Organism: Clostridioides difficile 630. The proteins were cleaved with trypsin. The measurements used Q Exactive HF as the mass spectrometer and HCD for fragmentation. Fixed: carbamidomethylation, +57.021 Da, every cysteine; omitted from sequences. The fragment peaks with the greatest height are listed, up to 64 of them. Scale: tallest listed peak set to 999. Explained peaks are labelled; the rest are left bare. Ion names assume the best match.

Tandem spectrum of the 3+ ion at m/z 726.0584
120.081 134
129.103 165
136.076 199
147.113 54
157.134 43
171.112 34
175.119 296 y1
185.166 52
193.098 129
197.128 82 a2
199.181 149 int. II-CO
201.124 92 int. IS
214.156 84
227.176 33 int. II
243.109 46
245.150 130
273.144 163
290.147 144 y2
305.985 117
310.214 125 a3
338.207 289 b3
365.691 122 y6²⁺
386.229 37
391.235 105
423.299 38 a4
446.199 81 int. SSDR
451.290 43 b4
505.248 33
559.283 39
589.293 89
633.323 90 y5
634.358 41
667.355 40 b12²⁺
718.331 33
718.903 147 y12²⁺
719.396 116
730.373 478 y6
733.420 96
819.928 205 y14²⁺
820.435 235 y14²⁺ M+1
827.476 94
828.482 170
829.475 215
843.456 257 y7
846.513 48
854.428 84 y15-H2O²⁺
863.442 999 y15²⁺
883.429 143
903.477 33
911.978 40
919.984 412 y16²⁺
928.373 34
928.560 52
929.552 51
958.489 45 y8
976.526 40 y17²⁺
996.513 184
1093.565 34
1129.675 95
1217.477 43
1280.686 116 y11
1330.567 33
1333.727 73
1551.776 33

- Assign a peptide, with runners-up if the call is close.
  (-17.03)-QIIISSDRPPKDIPTLEDR
Match probability: 0.99

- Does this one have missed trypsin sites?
  1, after K11.

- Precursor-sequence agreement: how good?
  By calculation the m/z is 726.0585, which means an error of -0.1 ppm.

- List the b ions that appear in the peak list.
  b3, b4 and b12.

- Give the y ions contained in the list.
  y1, y2, y5, y6, y7, y8, y11, y12, y14, y15, y16 and y17.